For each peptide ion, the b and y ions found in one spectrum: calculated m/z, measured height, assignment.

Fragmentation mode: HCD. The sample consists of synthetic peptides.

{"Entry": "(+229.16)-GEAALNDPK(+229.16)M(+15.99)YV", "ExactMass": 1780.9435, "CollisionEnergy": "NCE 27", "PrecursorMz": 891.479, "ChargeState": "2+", "peak_list": [[416.23, 9, "b2"], [487.27, 5, "b3"], [558.31, 9, "b4"], [671.39, 9, "b5"], [677.89, 9, "b9++"], [751.41, 9, "b10++"], [785.44, 5, "b6"], [832.94, 14, "b11++"], [900.46, 100, "b7"]]}

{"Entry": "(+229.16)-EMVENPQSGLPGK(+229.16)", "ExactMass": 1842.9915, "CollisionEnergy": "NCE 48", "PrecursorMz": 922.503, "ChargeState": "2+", "peak_list": [[359.21, 100, "b1"], [376.28, 20, "y1"], [433.30, 9, "y2"], [490.25, 60, "b2"], [530.35, 44, "y3"], [589.32, 19, "b3"], [643.43, 2, "y4"], [700.46, 1, "y5"], [718.36, 16, "b4"], [832.41, 7, "b5"]]}

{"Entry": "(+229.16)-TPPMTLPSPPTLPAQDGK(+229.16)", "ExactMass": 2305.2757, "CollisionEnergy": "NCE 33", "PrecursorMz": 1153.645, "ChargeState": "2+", "peak_list": [[331.22, 42, "b1"], [376.28, 8, "y1"], [433.30, 60, "y2"], [548.32, 11, "y3"], [626.86, 14, "y10++"], [656.36, 9, "b4"], [676.38, 7, "y4"], [718.90, 3, "y12++"], [747.42, 2, "y5"], [757.41, 28, "b5"], [775.44, 3, "y13++"], [844.47, 56, "y6"], [870.50, 43, "b6"], [957.56, 8, "y7"], [967.55, 2, "b7"], [988.54, 100, "y17++"], [1054.58, 16, "b8"], [1058.60, 3, "y8"], [1155.66, 7, "y9"], [1252.71, 34, "y10"], [1339.74, 4, "y11"], [1436.79, 30, "y12"], [1462.82, 4, "b12"], [1549.88, 2, "y13"], [1873.99, 2, "b16"], [1976.07, 2, "y17"]]}

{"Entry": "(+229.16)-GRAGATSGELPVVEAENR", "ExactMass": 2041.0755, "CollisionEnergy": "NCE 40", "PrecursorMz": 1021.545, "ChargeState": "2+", "peak_list": [[175.12, 83, "y1"], [287.19, 11, "b1"], [289.16, 100, "y2"], [418.20, 8, "y3"], [443.29, 28, "b2"], [489.24, 81, "y4"], [508.77, 76, "b9++"], [514.33, 4, "b3"], [565.31, 67, "b10++"], [571.35, 3, "b4"], [613.84, 65, "b11++"], [618.28, 15, "y5"], [642.39, 4, "b5"], [663.37, 60, "b12++"], [712.91, 26, "b13++"], [717.35, 12, "y6"], [743.44, 3, "b6"], [777.43, 25, "b14++"], [812.95, 7, "b15++"], [816.42, 4, "y7"], [830.47, 4, "b7"], [877.47, 4, "b16++"], [878.45, 4, "y17++"], [887.49, 10, "b8"], [913.47, 42, "y8"], [934.49, 10, "b17++"], [1016.53, 90, "b9"], [1026.56, 35, "y9"], [1129.62, 44, "b10"], [1155.60, 6, "y10"], [1212.62, 16, "y11"], [1226.67, 4, "b11"], [1299.65, 16, "y12"], [1325.74, 14, "b12"], [1400.70, 10, "y13"], [1424.81, 7, "b13"], [1471.74, 5, "y14"], [1528.76, 11, "y15"], [1553.85, 16, "b14"], [1599.80, 17, "y16"], [1753.93, 6, "b16"]]}

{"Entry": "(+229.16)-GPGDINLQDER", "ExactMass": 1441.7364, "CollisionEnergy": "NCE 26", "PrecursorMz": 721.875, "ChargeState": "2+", "peak_list": [[175.12, 18, "y1"], [287.19, 13, "b1"], [304.16, 100, "y2"], [419.19, 3, "y3"], [441.27, 2, "b3"], [547.25, 2, "y4"], [556.29, 51, "b4"], [578.78, 2, "y10++"], [660.33, 2, "y5"], [669.38, 6, "b5"], [774.37, 2, "y6"], [783.42, 9, "b6"], [887.46, 35, "y7"], [896.50, 8, "b7"], [1024.56, 6, "b8"], [1139.59, 65, "b9"], [1156.56, 10, "y10"], [1268.63, 12, "b10"]]}

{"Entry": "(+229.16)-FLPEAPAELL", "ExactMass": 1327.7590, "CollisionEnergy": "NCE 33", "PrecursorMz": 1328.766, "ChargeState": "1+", "peak_list": [[377.24, 64, "b1"], [490.32, 100, "b2"], [542.32, 19, "y5"], [587.38, 3, "b3"], [613.36, 4, "y6"], [716.42, 68, "b4"], [787.46, 63, "b5"], [839.45, 13, "y8"], [952.53, 3, "y9"], [955.55, 9, "b7"], [1084.59, 21, "b8"], [1197.67, 10, "b9"]]}

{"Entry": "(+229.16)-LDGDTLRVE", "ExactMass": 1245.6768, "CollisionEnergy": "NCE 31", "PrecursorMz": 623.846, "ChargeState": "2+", "peak_list": [[148.06, 5, "y1"], [247.13, 13, "y2"], [343.25, 28, "b1"], [403.23, 4, "y3"], [458.28, 66, "b2"], [500.78, 94, "b7++"], [515.30, 4, "b3"], [516.31, 7, "y4"], [550.32, 28, "b8++"], [617.36, 100, "y5"], [630.33, 98, "b4"], [731.38, 30, "b5"], [732.39, 9, "y6"], [789.41, 59, "y7"], [844.46, 9, "b6"], [904.44, 20, "y8"]]}